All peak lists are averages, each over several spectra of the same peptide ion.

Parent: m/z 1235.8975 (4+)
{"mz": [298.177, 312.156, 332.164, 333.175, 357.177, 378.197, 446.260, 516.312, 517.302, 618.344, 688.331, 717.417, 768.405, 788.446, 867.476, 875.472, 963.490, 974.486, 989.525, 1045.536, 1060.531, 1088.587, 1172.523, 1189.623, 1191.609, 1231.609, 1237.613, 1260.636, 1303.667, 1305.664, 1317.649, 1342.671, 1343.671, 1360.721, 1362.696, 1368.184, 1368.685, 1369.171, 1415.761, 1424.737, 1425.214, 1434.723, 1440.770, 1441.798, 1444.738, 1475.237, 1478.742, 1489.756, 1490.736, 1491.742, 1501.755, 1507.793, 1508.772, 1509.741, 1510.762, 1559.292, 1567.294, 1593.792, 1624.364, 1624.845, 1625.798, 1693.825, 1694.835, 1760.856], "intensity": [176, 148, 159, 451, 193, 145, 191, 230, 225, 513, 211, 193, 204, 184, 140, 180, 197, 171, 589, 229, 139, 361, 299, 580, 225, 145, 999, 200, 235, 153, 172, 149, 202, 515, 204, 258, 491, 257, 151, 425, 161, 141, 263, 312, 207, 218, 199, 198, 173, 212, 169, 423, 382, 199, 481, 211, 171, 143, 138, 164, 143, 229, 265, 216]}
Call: LDPVTLEVTKAIHN[Deamidated]DLKPFGATINNTTQTLWFGNTVNSAVTAIDAK [30%]; else LDPVTLEVTKAIHNDLKPFGATINN[Deamidated]TTQTLWFGNTVNSAVTAIDAK [30%]; else LDPVTLEVTKAIHNDLKPFGATIN[Deamidated]NTTQTLWFGNTVNSAVTAIDAK [30%]
Peak identities for the leading candidate:
a3 298.177
DPV internal 312.156
y3 333.175
y4 446.260
y5 517.302
y6 618.344
y7 717.417
b7 768.405
y8 788.446
b8 867.476
y9 875.472
y10 989.525
b29(3+) 1045.536
y20-NH3(2+) 1060.531
y11 1088.587
y12 1189.623
parent-NH3(4+) 1231.609
y13 1303.667
y14-H2O 1342.671
y14-NH3 1343.671
y14 1360.721
y40(3+) 1434.723
b27-NH3(2+) 1444.738
y15-H2O 1489.756
y15-NH3 1490.736
y15-NH3 M+1 1491.742
y15 1507.793
b28-NH3(2+) 1508.772
b29-NH3(2+) 1559.292
b30(2+) 1624.364
b30(2+) M+1 1624.845
y16 1693.825
y16 M+1 1694.835

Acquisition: In terms of species, the sample is from Escherichia coli. The peptide ions were fragmented by HCD.